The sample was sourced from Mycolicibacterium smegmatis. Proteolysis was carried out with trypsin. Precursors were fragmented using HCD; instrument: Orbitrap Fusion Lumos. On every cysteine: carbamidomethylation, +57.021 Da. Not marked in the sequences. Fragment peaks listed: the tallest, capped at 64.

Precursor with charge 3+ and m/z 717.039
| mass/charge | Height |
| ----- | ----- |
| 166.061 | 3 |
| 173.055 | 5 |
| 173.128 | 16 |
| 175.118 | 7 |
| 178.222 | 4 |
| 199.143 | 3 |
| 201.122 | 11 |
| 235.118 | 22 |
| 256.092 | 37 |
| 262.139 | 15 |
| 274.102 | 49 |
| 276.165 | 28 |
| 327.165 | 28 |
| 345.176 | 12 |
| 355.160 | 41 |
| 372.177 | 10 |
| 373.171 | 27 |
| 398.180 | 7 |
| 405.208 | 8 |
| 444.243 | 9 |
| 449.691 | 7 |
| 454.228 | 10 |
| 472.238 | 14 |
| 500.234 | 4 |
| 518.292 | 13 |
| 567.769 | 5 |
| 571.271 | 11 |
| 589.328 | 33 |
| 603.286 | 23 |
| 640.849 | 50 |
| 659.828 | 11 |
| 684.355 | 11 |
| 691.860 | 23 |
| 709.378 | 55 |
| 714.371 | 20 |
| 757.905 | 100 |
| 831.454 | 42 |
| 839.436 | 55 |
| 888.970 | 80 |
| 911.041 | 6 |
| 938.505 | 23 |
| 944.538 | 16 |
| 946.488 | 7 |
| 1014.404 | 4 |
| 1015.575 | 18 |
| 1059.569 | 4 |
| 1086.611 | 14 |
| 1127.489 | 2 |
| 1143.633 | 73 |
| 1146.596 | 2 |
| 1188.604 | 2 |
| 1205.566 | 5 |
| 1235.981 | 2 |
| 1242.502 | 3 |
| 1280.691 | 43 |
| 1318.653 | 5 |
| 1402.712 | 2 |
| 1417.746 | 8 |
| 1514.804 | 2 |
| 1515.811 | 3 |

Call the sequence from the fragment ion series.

Precursor m/z 717.039 at 3+ works out to 2148.095 Da neutral mass.

y series from the C-terminal end, starting value H2O + H+ (19.018):
y1 175.118: +156.100 = R
y2 276.165: +101.047 = T
y3 405.208: +129.043 = E
y4 518.292: +113.084 = L/I
y5 589.328: +71.036 = A
y7 831.454: +242.126 = a mass that would fit E + L/I, or K + N
y8 944.538: +113.084 = L/I
y9 1015.575: +71.037 = A
y10 1086.611: +71.036 = A
y11 1143.633: +57.022 = G
y12 1280.691: +137.058 = H
y13 1417.746: +137.055 = H
y14 1514.804: +97.058 = P
Subtract the last y ion from the whole peptide (MH+): 634.30 = a gap, left open

b-ion series, N-terminus onward, starting at 1.007 (a proton):
b2 173.055: +172.048 = a mass that would fit D + G
b3 274.102: +101.047 = T
b4 373.171: +99.069 = V
b5 472.238: +99.067 = V
b ion 1205.566: +733.328 = a gap, left open
b ion 1318.653: +113.087 = L/I

From b 472.238, y 1514.804 and the neutral mass: 163.07 = Y

From these steps alone: {172.048}TVVYPHHGAAL{242.126}ALETR. Each L may be isoleucine.

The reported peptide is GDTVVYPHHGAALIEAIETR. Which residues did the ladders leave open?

The gap of 172.048 is GD, calculated 172.048.
The gap of 242.126 is IE, calculated 242.127.
The whole peptide comes to 2148.096 Da, against 2148.095 measured.

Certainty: almost certain, 99%
Ions assigned: 173.06 (b2), 173.13 (int. TV-28), 175.12 (y1), 199.14 (int. VV), 201.12 (int. TV), 235.12 (int. PH), 256.09 (b3-18), 274.10 (b3), 276.17 (y2), 345.18 (a4), 355.16 (b4-18), 372.18 (int. PHH), 373.17 (b4), 398.18 (int. YPH), 405.21 (y3), 444.24 (a5), 454.23 (b5-18), 472.24 (b5), 500.23 (int. PHHGA), 518.29 (y4), 567.77 (b11(2+)), 571.27 (int. PHHGAA), 589.33 (y5), 603.29 (b12(2+)), 640.85 (y12(2+)), 659.83 (b13(2+)), 709.38 (y13(2+)), 757.91 (y14(2+)), 831.45 (y7), 839.44 (y15(2+)), 888.97 (y16(2+)), 938.51 (y17(2+)), 944.54 (y8), 1015.58 (y9), 1086.61 (y10), 1143.63 (y11), 1205.57 (b12), 1280.69 (y12), 1318.65 (b13), 1417.75 (y13), 1514.80 (y14), 1515.81 (y14 iso1)